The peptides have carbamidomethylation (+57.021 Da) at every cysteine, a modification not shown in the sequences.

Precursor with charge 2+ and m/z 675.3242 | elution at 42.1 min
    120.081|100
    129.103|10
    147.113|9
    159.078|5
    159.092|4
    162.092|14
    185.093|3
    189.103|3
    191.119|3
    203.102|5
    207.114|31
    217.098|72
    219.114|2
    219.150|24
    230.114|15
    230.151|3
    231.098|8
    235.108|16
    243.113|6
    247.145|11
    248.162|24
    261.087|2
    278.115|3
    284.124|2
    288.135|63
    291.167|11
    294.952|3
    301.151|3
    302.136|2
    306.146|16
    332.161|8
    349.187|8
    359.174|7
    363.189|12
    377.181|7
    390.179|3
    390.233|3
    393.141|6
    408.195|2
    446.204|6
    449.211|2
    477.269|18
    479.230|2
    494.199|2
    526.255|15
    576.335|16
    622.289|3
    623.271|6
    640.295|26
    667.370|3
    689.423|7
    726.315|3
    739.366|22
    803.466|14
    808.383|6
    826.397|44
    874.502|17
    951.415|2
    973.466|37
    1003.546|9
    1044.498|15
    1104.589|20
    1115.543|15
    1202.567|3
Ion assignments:
| m/z | ion |
|---|---|
| 120.081 | F immonium |
| 129.103 | y(1)-H2O+ |
| 147.113 | y(1)+ |
| 159.078 | internal SA |
| 191.119 | internal AF-CO |
| 207.114 | a(2)+ |
| 217.098 | b(2)-H2O+ |
| 219.114 | internal AF |
| 230.114 | internal SAA |
| 230.151 | y(2)-H2O+ |
| 235.108 | b(2)+ |
| 248.162 | y(2)+ |
| 278.115 | internal NY |
| 288.135 | b(3)-H2O+ |
| 301.151 | internal SVN |
| 306.146 | b(3)+ |
| 349.187 | a(4)+ |
| 359.174 | b(4)-H2O+ |
| 363.189 | y(3)+ |
| 377.181 | b(4)+ |
| 393.141 | internal NYD |
| 526.255 | y(4)+ |
| 622.289 | y(5)-H2O+ |
| 623.271 | y(5)-NH3+ |
| 640.295 | y(5)+ |
| 739.366 | y(6)+ |
| 808.383 | y(7)-H2O+ |
| 826.397 | y(7)+ |
| 973.466 | y(8)+ |
| 1044.498 | y(9)+ |
| 1115.543 | y(10)+ |
| 1202.567 | y(11)+ |
Peptide candidates: {"FSAAFSVNYDTK": "99%"}
Mods: none
Chemical formula: C62H88N14O20
Calculated monoisotopic mass: 1348.6299 Da
Error: +2.9 ppm
Backbone bonds with an ion: 11 of 11
Neutral mass: 1348.634 Da

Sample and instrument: In terms of species, the sample is from Homo sapiens. The peptide ions were fragmented by HCD.